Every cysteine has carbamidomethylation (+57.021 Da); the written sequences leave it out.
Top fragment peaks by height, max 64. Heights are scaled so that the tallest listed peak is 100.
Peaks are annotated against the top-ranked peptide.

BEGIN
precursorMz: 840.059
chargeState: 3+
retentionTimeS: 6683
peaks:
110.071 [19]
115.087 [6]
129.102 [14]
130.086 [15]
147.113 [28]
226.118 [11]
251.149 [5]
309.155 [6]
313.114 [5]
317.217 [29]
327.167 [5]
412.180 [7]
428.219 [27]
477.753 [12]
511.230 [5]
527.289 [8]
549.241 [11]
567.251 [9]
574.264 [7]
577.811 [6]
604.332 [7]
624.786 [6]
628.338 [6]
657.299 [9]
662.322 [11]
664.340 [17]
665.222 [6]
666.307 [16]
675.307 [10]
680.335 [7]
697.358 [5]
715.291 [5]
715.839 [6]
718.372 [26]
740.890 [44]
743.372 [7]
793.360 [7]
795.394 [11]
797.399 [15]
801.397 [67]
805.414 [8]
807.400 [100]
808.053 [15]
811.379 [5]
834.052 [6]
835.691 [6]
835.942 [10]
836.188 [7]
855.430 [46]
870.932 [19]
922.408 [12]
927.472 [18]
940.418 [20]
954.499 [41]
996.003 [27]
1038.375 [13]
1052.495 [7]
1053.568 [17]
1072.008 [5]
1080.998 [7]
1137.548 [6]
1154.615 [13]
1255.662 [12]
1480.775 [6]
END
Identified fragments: 110.071: Imm-H; 129.102: y(1)-18; 130.086: y(1)-17; 147.113: y(1); 226.118: int PQ; 251.149: int HL; 309.155: int PQT-18; 317.217: y(3); 327.167: int PQT; 428.219: y(8)^2+; 477.753: y(9)^2+; 511.230: int HLME; 527.289: y(10)^2+; 567.251: b(6)-98; 577.811: y(11)^2+; 604.332: y(6); 628.338: y(12)^2+; 665.222: b(6); 680.335: b(7)-98; 718.372: y(7); 740.890: y(14)^2+; 805.414: y(15)^2+; 807.400: precursor-98^3+; 811.379: b(8)-98; 834.052: precursor-18^3+; 855.430: y(8); 870.932: y(16)^2+; 927.472: y(17)^2+; 940.418: b(9)-98; 954.499: y(9); 996.003: y(18)^2+; 1052.495: b(20)-98^2+; 1053.568: y(10); 1080.998: b(21)-98^2+; 1137.548: b(22)-98^2+; 1154.615: y(11); 1255.662: y(12); 1480.775: y(14)
Assignment: SS[Phospho]SSVHLMEPQTTVVHNATDGIK (speculative) or SSS[Phospho]SVHLMEPQTTVVHNATDGIK (speculative) or SSSS[Phospho]VHLMEPQTTVVHNATDGIK (speculative) or S[Phospho]SSSVHLMEPQTTVVHNATDGIK (speculative)
The site of the modification is ambiguous.
Protein match: Isoform 5 of Calcium/calmodulin-dependent protein kinase type II subunit gamma (CAMK2G, Q13555-5) | Location: 355-377 | Species: Homo sapiens | Precursor neutral mass: 2517.155 Da

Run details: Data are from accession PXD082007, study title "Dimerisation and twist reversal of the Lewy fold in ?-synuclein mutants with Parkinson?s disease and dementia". Organism of origin: Homo sapiens. Conditions of this sample: material: brain; extract: sarkosyl-insoluble fraction; method: label-free LC-MS/MS, Q Exactive Plus. The peptides come from proteins digested with trypsin. Fragmentation = HCD.